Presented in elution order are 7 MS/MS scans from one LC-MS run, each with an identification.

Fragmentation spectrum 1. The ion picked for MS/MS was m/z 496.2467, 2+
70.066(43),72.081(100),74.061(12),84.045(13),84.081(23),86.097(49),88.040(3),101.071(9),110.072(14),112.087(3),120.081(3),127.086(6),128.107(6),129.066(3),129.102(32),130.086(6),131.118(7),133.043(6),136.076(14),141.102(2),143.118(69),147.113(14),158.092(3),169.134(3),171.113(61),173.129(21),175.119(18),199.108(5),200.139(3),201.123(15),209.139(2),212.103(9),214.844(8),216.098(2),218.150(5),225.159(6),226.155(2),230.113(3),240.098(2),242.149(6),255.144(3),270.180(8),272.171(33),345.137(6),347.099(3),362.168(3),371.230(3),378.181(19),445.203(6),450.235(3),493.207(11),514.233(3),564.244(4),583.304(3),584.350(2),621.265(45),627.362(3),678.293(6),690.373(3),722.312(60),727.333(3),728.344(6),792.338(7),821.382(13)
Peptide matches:
1. GLVTGADC(+57.02)AK	0.99
Formula: C40H70N12O15S
Matched intensity: 68%
Bonds covered: 8 of 9
Measured neutral mass: 990.479 Da
Peak annotations:
70.066(43) unassigned,72.081(100) immonium V,74.061(12) immonium T,84.045(13) unassigned,84.081(23) immonium K-NH3,86.097(49) immonium L/I,88.040(3) immonium D,101.071(9) internal GA-CO,110.072(14) unassigned,112.087(3) unassigned,120.081(3) unassigned,127.086(6) unassigned,128.107(6) unassigned,129.066(3) internal GA,129.102(32) y1-H2O,130.086(6) y1-NH3,131.118(7) unassigned,133.043(6) immonium C(cam),136.076(14) unassigned,141.102(2) unassigned,143.118(69) a2,147.113(14) y1,158.092(3) unassigned,169.134(3) unassigned,171.113(61) b2,173.129(21) unassigned,175.119(18) unassigned,199.108(5) unassigned,200.139(3) y2-H2O,201.123(15) y2-NH3,209.139(2) unassigned,212.103(9) internal TGA-H2O,214.844(8) unassigned,216.098(2) unassigned,218.150(5) y2,225.159(6) unassigned,226.155(2) unassigned,230.113(3) internal TGA,240.098(2) unassigned,242.149(6) unassigned,255.144(3) unassigned,270.180(8) b3,272.171(33) unassigned,345.137(6) internal TGAD,347.099(3) internal ADC(+57.02),362.168(3) unassigned,371.230(3) b4,378.181(19) y3,445.203(6) unassigned,450.235(3) unassigned,493.207(11) y4,514.233(3) unassigned,564.244(4) y5,583.304(3) unassigned,584.350(2) unassigned,621.265(45) y6,627.362(3) unassigned,678.293(6) unassigned,690.373(3) unassigned,722.312(60) y7,727.333(3) unassigned,728.344(6) unassigned,792.338(7) unassigned,821.382(13) y8

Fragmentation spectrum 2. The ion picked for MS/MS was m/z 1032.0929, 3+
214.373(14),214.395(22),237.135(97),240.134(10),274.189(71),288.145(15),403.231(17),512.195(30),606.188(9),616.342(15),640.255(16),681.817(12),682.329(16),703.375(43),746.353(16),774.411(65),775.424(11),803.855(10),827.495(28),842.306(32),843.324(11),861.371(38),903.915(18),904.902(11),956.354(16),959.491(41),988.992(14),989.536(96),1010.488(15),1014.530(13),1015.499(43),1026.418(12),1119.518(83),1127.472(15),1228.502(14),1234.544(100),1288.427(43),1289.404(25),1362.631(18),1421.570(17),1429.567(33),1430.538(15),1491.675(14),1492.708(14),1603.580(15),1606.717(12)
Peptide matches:
1. HVC(+57.02)DQSDNC(+57.02)GDLSDEKDC(+57.02)GQASNVEVR	0.99
Formula: C118H188N40O52S3
Matched intensity: 64%
Bonds covered: 17 of 26
Measured neutral mass: 3093.257 Da
Peak annotations:
214.373(14) unassigned,214.395(22) unassigned,237.135(97) b2,240.134(10) unassigned,274.189(71) y2,288.145(15) unassigned,403.231(17) y3,512.195(30) b4,606.188(9) unassigned,616.342(15) y5,640.255(16) b5,681.817(12) y12++,682.329(16) unassigned,703.375(43) y6,746.353(16) y13++,774.411(65) y7,775.424(11) unassigned,803.855(10) y14++,827.495(28) unassigned,842.306(32) b7,843.324(11) unassigned,861.371(38) unassigned,903.915(18) y16++,904.902(11) unassigned,956.354(16) b8,959.491(41) y9,988.992(14) unassigned,989.536(96) unassigned,1010.488(15) unassigned,1014.530(13) unassigned,1015.499(43) unassigned,1026.418(12) prec-NH3+++,1119.518(83) y10,1127.472(15) unassigned,1228.502(14) unassigned,1234.544(100) y11,1288.427(43) b11,1289.404(25) unassigned,1362.631(18) y12,1421.570(17) unassigned,1429.567(33) y25++,1430.538(15) unassigned,1491.675(14) y13,1492.708(14) unassigned,1603.580(15) b14,1606.717(12) y14

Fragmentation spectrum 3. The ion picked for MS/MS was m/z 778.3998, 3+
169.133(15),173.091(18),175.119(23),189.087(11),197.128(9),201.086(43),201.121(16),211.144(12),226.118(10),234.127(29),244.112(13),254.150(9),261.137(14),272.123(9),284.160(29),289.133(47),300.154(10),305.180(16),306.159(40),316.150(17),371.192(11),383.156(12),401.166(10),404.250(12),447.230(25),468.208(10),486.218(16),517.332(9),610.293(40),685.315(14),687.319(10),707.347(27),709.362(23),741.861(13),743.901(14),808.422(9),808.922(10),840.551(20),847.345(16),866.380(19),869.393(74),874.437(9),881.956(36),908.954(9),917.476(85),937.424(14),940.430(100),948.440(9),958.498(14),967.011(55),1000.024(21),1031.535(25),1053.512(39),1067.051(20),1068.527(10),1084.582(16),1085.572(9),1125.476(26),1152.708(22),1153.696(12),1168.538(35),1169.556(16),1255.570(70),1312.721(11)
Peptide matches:
1. EAAEVAFENRSEEELNKVLR	0.90
Formula: C99H161N29O36
Matched intensity: 30%
Bonds covered: 8 of 19
Measured neutral mass: 2332.178 Da
Peak annotations:
169.133(15) unassigned,173.091(18) a2,175.119(23) y1,189.087(11) unassigned,197.128(9) unassigned,201.086(43) b2,201.121(16) unassigned,211.144(12) unassigned,226.118(10) unassigned,234.127(29) unassigned,244.112(13) unassigned,254.150(9) unassigned,261.137(14) unassigned,272.123(9) b3,284.160(29) unassigned,289.133(47) unassigned,300.154(10) internal AEV,305.180(16) unassigned,306.159(40) unassigned,316.150(17) unassigned,371.192(11) internal AAEV,383.156(12) b4-H2O,401.166(10) b4,404.250(12) unassigned,447.230(25) unassigned,468.208(10) unassigned,486.218(16) internal EELN,517.332(9) unassigned,610.293(40) unassigned,685.315(14) unassigned,687.319(10) unassigned,707.347(27) unassigned,709.362(23) unassigned,741.861(13) unassigned,743.901(14) y12++,808.422(9) y13++,808.922(10) y13++ iso1,840.551(20) unassigned,847.345(16) unassigned,866.380(19) unassigned,869.393(74) unassigned,874.437(9) unassigned,881.956(36) y14++,908.954(9) y15-NH3++,917.476(85) y15++,937.424(14) unassigned,940.430(100) unassigned,948.440(9) unassigned,958.498(14) y16-NH3++,967.011(55) y16++,1000.024(21) unassigned,1031.535(25) y17++,1053.512(39) unassigned,1067.051(20) y18++,1068.527(10) unassigned,1084.582(16) unassigned,1085.572(9) unassigned,1125.476(26) unassigned,1152.708(22) unassigned,1153.696(12) unassigned,1168.538(35) unassigned,1169.556(16) unassigned,1255.570(70) unassigned,1312.721(11) unassigned

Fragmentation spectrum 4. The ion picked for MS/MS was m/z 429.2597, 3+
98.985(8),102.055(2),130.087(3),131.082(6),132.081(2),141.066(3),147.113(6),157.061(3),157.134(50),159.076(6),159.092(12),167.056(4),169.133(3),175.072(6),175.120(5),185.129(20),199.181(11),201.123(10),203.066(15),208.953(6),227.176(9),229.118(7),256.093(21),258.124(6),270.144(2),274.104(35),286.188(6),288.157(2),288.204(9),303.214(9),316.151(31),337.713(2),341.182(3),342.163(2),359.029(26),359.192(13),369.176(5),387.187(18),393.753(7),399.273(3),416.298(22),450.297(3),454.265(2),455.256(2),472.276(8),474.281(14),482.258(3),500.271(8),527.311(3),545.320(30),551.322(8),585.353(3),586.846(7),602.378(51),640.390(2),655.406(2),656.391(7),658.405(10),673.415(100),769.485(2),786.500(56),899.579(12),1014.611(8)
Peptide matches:
1. LASDLLAWIRK	0.99
Formula: C60H100N16O15
Matched intensity: 81%
Bonds covered: 10 of 10
Measured neutral mass: 1284.757 Da
Peak annotations:
98.985(8) unassigned,102.055(2) unassigned,130.087(3) y1-NH3,131.082(6) internal AS-CO,132.081(2) unassigned,141.066(3) internal AS-H2O,147.113(6) y1,157.061(3) unassigned,157.134(50) a2,159.076(6) internal AS,159.092(12) immonium W,167.056(4) unassigned,169.133(3) unassigned,175.072(6) internal SD-CO,175.120(5) unassigned,185.129(20) b2,199.181(11) internal LL-CO,201.123(10) internal DL-CO,203.066(15) internal SD,208.953(6) unassigned,227.176(9) internal LL,229.118(7) internal DL,256.093(21) internal ASD-H2O,258.124(6) internal AW,270.144(2) unassigned,274.104(35) internal ASD,286.188(6) y2-NH3,288.157(2) unassigned,288.204(9) unassigned,303.214(9) y2,316.151(31) internal SDL,337.713(2) unassigned,341.182(3) unassigned,342.163(2) unassigned,359.029(26) unassigned,359.192(13) a4,369.176(5) b4-H2O,387.187(18) b4,393.753(7) y6++,399.273(3) y3-NH3,416.298(22) y3,450.297(3) y7++,454.265(2) unassigned,455.256(2) unassigned,472.276(8) a5,474.281(14) unassigned,482.258(3) b5-H2O,500.271(8) b5,527.311(3) internal AWIR,545.320(30) unassigned,551.322(8) y9++,585.353(3) y4-NH3,586.846(7) y10++,602.378(51) y4,640.390(2) unassigned,655.406(2) unassigned,656.391(7) y5-NH3,658.405(10) unassigned,673.415(100) y5,769.485(2) unassigned,786.500(56) y6,899.579(12) y7,1014.611(8) y8

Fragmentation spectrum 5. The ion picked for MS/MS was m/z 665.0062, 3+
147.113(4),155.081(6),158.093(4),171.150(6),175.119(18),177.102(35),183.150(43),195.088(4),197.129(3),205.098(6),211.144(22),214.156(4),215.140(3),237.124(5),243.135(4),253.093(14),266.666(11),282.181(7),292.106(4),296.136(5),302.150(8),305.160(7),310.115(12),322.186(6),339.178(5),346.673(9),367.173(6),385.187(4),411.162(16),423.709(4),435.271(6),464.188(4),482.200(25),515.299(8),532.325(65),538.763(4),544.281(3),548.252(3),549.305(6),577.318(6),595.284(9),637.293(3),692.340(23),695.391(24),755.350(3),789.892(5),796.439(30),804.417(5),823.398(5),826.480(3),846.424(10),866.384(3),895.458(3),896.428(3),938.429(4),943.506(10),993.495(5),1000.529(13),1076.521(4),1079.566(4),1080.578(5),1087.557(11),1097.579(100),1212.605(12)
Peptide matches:
1. GFPLATGHDPGFTYPIFR	0.99
Formula: C96H133N23O24
Matched intensity: 73%
Bonds covered: 13 of 17
Measured neutral mass: 1991.997 Da
Peak annotations:
147.113(4) unassigned,155.081(6) internal PG,158.093(4) y1-NH3,171.150(6) unassigned,175.119(18) y1,177.102(35) a2,183.150(43) internal PL-CO,195.088(4) internal GH,197.129(3) unassigned,205.098(6) b2,211.144(22) internal PL,214.156(4) unassigned,215.140(3) unassigned,237.124(5) unassigned,243.135(4) unassigned,253.093(14) internal HD,266.666(11) y4++,282.181(7) internal PLA,292.106(4) unassigned,296.136(5) internal TGH,302.150(8) b3,305.160(7) y2-NH3,310.115(12) internal GHD,322.186(6) y2,339.178(5) unassigned,346.673(9) unassigned,367.173(6) internal ATGH,385.187(4) unassigned,411.162(16) internal TGHD,423.709(4) unassigned,435.271(6) y3,464.188(4) unassigned,482.200(25) unassigned,515.299(8) y4-NH3,532.325(65) y4,538.763(4) unassigned,544.281(3) unassigned,548.252(3) unassigned,549.305(6) unassigned,577.318(6) unassigned,595.284(9) unassigned,637.293(3) unassigned,692.340(23) unassigned,695.391(24) y5,755.350(3) unassigned,789.892(5) y14++,796.439(30) y6,804.417(5) unassigned,823.398(5) unassigned,826.480(3) unassigned,846.424(10) y15++,866.384(3) unassigned,895.458(3) unassigned,896.428(3) b9,938.429(4) unassigned,943.506(10) y7,993.495(5) unassigned,1000.529(13) y8,1076.521(4) unassigned,1079.566(4) y9-H2O,1080.578(5) y9-H2O iso1,1087.557(11) unassigned,1097.579(100) y9,1212.605(12) y10

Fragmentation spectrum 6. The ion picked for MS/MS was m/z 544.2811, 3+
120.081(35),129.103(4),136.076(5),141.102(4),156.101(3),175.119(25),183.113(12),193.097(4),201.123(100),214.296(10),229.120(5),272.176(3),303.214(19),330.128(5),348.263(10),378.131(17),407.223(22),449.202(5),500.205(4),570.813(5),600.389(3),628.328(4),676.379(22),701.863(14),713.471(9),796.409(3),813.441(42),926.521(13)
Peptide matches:
1. DLFDDVIHMLEKR	0.99
Formula: C72H115N19O22S
Matched intensity: 81%
Bonds covered: 8 of 12
Measured neutral mass: 1629.821 Da
Peak annotations:
120.081(35) immonium F,129.103(4) unassigned,136.076(5) unassigned,141.102(4) unassigned,156.101(3) unassigned,175.119(25) y1,183.113(12) unassigned,193.097(4) unassigned,201.123(100) a2,214.296(10) unassigned,229.120(5) b2,272.176(3) unassigned,303.214(19) y2,330.128(5) internal DDV,348.263(10) unassigned,378.131(17) internal FDD,407.223(22) y6++,449.202(5) unassigned,500.205(4) unassigned,570.813(5) y9++,600.389(3) unassigned,628.328(4) y10++,676.379(22) y5,701.863(14) y11++,713.471(9) unassigned,796.409(3) y6-NH3,813.441(42) y6,926.521(13) y7

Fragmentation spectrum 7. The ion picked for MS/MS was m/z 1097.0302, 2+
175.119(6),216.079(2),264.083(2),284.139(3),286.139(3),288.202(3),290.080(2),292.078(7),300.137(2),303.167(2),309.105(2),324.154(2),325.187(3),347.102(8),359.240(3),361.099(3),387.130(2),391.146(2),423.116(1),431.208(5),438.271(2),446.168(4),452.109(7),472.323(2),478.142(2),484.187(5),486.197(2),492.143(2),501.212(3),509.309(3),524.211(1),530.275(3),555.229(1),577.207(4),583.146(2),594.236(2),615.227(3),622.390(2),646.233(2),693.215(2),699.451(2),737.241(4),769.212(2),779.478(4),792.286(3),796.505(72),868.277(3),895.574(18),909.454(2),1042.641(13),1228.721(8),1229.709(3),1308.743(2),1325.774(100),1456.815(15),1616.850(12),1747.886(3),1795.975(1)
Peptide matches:
1. VGEC(+57.02)MC(+57.02)MPWFVPGGLLALR	0.99
Formula: C98H153N25O24S4
Matched intensity: 86%
Bonds covered: 14 of 18
Measured neutral mass: 2192.046 Da
Peak annotations:
175.119(6) y1,216.079(2) unassigned,264.083(2) internal C(+57.02)M-CO,284.139(3) internal PW,286.139(3) b3,288.202(3) y2,290.080(2) internal EC(+57.02),292.078(7) internal C(+57.02)M,300.137(2) unassigned,303.167(2) unassigned,309.105(2) unassigned,324.154(2) unassigned,325.187(3) internal PGGL,347.102(8) internal GEC(+57.02),359.240(3) y3,361.099(3) unassigned,387.130(2) unassigned,391.146(2) unassigned,423.116(1) internal MC(+57.02)M,431.208(5) internal PWF,438.271(2) internal PGGLL,446.168(4) b4,452.109(7) internal C(+57.02)MC(+57.02),472.323(2) y4,478.142(2) internal GEC(+57.02)M,484.187(5) unassigned,486.197(2) unassigned,492.143(2) unassigned,501.212(3) unassigned,509.309(3) internal PGGLLA,524.211(1) unassigned,530.275(3) internal PWFV,555.229(1) unassigned,577.207(4) b5,583.146(2) internal C(+57.02)MC(+57.02)M,594.236(2) unassigned,615.227(3) unassigned,622.390(2) unassigned,646.233(2) unassigned,693.215(2) unassigned,699.451(2) y7,737.241(4) b6,769.212(2) unassigned,779.478(4) y8-NH3,792.286(3) unassigned,796.505(72) y8,868.277(3) b7,895.574(18) y9,909.454(2) unassigned,1042.641(13) y10,1228.721(8) y11,1229.709(3) unassigned,1308.743(2) y12-NH3,1325.774(100) y12,1456.815(15) y13,1616.850(12) y14,1747.886(3) y15,1795.975(1) unassigned

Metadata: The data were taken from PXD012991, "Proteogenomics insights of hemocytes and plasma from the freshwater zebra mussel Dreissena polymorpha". Species: Dreissena polymorpha. Protein cleavage by trypsin. Measured on Q Exactive.